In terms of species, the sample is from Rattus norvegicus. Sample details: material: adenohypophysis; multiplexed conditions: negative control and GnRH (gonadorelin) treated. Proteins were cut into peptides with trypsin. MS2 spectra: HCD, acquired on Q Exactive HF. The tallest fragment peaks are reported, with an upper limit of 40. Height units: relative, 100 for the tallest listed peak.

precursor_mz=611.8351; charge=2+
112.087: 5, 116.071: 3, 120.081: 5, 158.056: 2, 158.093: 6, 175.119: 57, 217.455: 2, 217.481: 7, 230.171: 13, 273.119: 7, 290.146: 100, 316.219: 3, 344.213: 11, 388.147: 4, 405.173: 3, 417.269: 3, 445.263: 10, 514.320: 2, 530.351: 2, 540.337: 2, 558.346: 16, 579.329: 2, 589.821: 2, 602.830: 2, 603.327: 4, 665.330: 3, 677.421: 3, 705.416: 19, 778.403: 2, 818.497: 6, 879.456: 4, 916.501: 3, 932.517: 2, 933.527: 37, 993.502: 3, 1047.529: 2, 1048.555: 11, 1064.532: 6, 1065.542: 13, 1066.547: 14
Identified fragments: 175.12 is y1 +R | 290.15 is y2 +D | 405.17 is y3 +D | 665.33 is y5 +FL | 778.40 is y6 +L | 879.46 is y7 +T | 344.21 is b1 +(tmt)-N | 445.26 is b2 +T | 558.35 is b3 +L | 705.42 is b4 +F | 818.50 is b5 +L | 933.53 is b6 +D | 1048.56 is b7 +D | 158.09 is y1-NH3 | 273.12 is y2-NH3 | 388.15 is y3-NH3 | 540.34 is b3-H2O | 916.50 is b6-NH3 | 316.22 is a1 | 417.27 is a2 | 530.35 is a3 | 677.42 is a4 | 602.83 is prec-H2O++ | 603.33 is prec-NH3++ | 112.09 is R-NH3 immonium | 120.08 is F immonium | 230.17 is whole tag
Plausible peptides:
1. (tmt)-NTLFLDDR [secure]
Chemical formula: C51[13C]4H88N13[15N]O17 | Precursor mass error: +0.0 ppm | Share of listed intensity explained: 85% | Backbone bonds with an ion: 7 of 7 | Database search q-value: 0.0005 | Order taken from the database: none